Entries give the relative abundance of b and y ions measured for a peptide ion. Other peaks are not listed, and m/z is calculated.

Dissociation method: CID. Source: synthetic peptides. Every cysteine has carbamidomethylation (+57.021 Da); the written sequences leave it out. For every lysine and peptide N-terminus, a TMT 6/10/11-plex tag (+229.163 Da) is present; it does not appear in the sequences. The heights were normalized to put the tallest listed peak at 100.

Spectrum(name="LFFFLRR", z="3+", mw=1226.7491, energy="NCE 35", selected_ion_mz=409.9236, mz_array=[166.114, 175.119, 222.656, 296.190, 331.220, 343.254, 369.724, 443.258, 444.304, 490.323, 527.326, 591.373, 637.391, 738.441, 784.460, 897.544], intensity_array=[1, 65, 9, 19, 12, 30, 6, 23, 26, 100, 54, 10, 76, 2, 22, 12], ann=["y(2)++", "y(1)+", "y(3)++", "y(4)++", "y(2)+", "b(1)+", "y(5)++", "y(6)++", "y(3)+", "b(2)+", "b(6)++", "y(4)+", "b(3)+", "y(5)+", "b(4)+", "b(5)+"])

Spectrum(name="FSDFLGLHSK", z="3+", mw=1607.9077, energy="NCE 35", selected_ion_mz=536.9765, mz_array=[300.687, 357.229, 376.276, 377.239, 385.740, 442.282, 463.308, 464.271, 515.816, 573.811, 579.298, 600.367, 616.845, 617.327, 713.451, 726.366, 770.472, 839.450, 896.472, 1009.556], intensity_array=[29, 4, 27, 7, 13, 5, 100, 21, 32, 35, 37, 40, 4, 23, 5, 30, 5, 11, 31, 44], ann=["y(3)++", "y(4)++", "y(1)+", "b(1)+", "y(5)++", "y(6)++", "y(2)+", "b(2)+", "y(7)++", "b(8)++", "b(3)+", "y(3)+", "y(9)++", "b(9)++", "y(4)+", "b(4)+", "y(5)+", "b(5)+", "b(6)+", "b(7)+"])

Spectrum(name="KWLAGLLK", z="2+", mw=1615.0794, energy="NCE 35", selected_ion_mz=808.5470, mz_array=[330.236, 376.276, 479.318, 489.360, 507.829, 515.337, 564.371, 587.428, 602.444, 620.913, 659.465, 730.502, 773.507, 843.586, 886.591, 957.629, 1014.650, 1029.666, 1127.734, 1240.818], intensity_array=[1, 73, 3, 45, 14, 1, 34, 92, 14, 25, 71, 100, 38, 36, 45, 44, 20, 87, 52, 65], ann=["y(4)++", "y(1)+", "b(4)++", "y(2)+", "b(5)++", "y(7)++", "b(6)++", "b(1)+", "y(3)+", "b(7)++", "y(4)+", "y(5)+", "b(2)+", "y(6)+", "b(3)+", "b(4)+", "b(5)+", "y(7)+", "b(6)+", "b(7)+"])

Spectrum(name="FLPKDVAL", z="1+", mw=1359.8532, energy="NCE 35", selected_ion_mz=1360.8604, mz_array=[490.323, 774.492, 871.545, 944.633, 984.629, 1059.660, 1158.729, 1229.766], intensity_array=[5, 1, 70, 11, 18, 100, 40, 43], ann=["b(2)+", "y(5)+", "y(6)+", "b(4)+", "y(7)+", "b(5)+", "b(6)+", "b(7)+"])

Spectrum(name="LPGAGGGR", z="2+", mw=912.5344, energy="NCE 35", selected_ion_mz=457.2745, mz_array=[173.595, 175.119, 286.151, 343.254, 346.183, 417.220, 440.307, 474.242, 497.328, 568.366, 571.295, 625.387, 682.409, 739.430], intensity_array=[1, 5, 1, 56, 2, 2, 8, 2, 3, 6, 100, 4, 5, 8], ann=["y(4)++", "y(1)+", "y(7)++", "b(1)+", "y(4)+", "y(5)+", "b(2)+", "y(6)+", "b(3)+", "b(4)+", "y(7)+", "b(5)+", "b(6)+", "b(7)+"])

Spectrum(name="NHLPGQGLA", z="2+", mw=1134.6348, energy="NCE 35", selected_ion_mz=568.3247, mz_array=[344.213, 346.208, 374.719, 438.748, 445.241, 467.259, 481.272, 523.801, 542.293, 594.356, 655.377, 691.409, 748.430, 876.489], intensity_array=[3, 1, 2, 26, 2, 85, 27, 73, 78, 100, 8, 2, 4, 2], ann=["b(1)+", "b(4)++", "b(5)++", "b(6)++", "y(5)+", "b(7)++", "b(2)+", "b(8)++", "y(6)+", "b(3)+", "y(7)+", "b(4)+", "b(5)+", "b(6)+"])